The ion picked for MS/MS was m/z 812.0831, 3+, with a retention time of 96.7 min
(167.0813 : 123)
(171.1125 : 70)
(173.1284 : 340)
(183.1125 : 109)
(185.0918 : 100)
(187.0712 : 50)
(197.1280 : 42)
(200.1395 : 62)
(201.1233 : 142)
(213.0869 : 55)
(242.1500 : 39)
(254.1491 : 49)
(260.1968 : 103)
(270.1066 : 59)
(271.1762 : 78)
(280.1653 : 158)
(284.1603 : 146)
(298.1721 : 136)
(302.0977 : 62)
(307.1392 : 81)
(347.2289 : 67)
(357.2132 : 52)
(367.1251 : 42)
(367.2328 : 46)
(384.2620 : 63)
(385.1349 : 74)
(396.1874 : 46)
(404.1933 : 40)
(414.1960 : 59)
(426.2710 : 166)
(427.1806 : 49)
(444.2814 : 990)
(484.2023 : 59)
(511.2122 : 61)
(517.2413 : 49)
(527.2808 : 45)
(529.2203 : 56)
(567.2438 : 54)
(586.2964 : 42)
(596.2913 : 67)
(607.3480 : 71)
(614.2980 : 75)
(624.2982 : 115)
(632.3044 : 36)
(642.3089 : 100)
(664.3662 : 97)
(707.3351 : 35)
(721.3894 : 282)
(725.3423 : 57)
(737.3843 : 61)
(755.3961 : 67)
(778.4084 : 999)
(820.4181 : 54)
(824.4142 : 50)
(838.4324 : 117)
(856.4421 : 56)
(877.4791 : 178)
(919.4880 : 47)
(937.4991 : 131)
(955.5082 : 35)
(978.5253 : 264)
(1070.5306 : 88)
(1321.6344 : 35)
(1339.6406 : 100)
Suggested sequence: LGAGLDDLTVDGETVTVGGGYPSIK (firm, 98%)
Mods: none; Backbone bonds with an ion: 17 of 24; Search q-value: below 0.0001; Taxon: Priestia megaterium; Measured neutral mass: 2433.227 Da
Ions assigned: 778.4084 y8, 444.2814 y4, 173.1284 int. TV-CO, 721.3894 y7, 978.5253 y10, 877.4791 y9, 426.2710 y4-H2O, 201.1233 int. TV, 937.4991 b10-H2O, 167.0813 int. PS-H2O, 838.4324 b9-H2O, 624.2982 b7-H2O, 183.1125 int. TV-H2O, 260.1968 y2, 642.3089 b7, 185.0918 int. PS, 1339.6406 b14-H2O, 664.3662 y6, 1070.5306 b11, 607.3480 y5, 171.1125 b2, 347.2289 y3, 755.3961 b8, 302.0977 int. DGE, 737.3843 b8-H2O, 856.4421 b9, 357.2132 int. VTVG, 187.0712 int. GE, 527.2808 b6, 242.1500 b3, 955.5082 b10

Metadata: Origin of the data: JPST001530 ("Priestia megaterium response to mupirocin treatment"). Organism: Priestia megaterium NBRC 15308 = ATCC 14581. Sample conditions: strain: NBRC 15308 (ATCC 14581). Proteins were subjected to digestion with trypsin. The mass spectrometer used for acquisition was Q Exactive.